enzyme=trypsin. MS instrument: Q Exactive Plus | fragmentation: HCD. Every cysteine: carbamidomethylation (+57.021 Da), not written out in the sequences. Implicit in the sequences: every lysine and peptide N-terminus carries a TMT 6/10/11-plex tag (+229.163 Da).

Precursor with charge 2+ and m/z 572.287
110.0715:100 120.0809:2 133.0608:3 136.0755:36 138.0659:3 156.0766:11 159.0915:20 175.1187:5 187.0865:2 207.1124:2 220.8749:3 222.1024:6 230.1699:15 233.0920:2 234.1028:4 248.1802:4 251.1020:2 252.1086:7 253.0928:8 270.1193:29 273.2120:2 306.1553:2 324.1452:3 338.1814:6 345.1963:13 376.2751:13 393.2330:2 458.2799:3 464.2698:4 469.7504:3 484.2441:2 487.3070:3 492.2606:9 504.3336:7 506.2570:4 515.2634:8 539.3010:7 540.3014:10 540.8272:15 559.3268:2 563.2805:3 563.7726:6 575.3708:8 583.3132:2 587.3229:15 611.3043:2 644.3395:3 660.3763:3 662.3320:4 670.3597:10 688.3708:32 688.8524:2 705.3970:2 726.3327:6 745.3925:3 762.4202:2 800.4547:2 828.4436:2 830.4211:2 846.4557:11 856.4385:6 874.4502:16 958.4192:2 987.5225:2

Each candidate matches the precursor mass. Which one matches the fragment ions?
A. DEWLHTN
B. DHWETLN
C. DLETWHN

C (DLETWHN). The b and y ions that match come to 4 for A, 3 for B and 8 for C.

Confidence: 98%
Interpreted peaks:
m/z 110.0715: Imm-H
m/z 133.0608: y1
m/z 159.0915: Imm-W
m/z 230.1699: whole tag
m/z 252.1086: y2-H2O
m/z 253.0928: y2-NH3
m/z 270.1193: y2
m/z 324.1452: internal WH
m/z 345.1963: b1
m/z 458.2799: b2
m/z 506.2570: b6 2+
m/z 559.3268: a3
m/z 563.2805: prec-H2O 2+
m/z 563.7726: prec-NH3 2+
m/z 587.3229: b3
m/z 660.3763: a4
m/z 670.3597: b4-H2O
m/z 688.3708: b4
m/z 846.4557: a5
m/z 856.4385: b5-H2O
m/z 874.4502: b5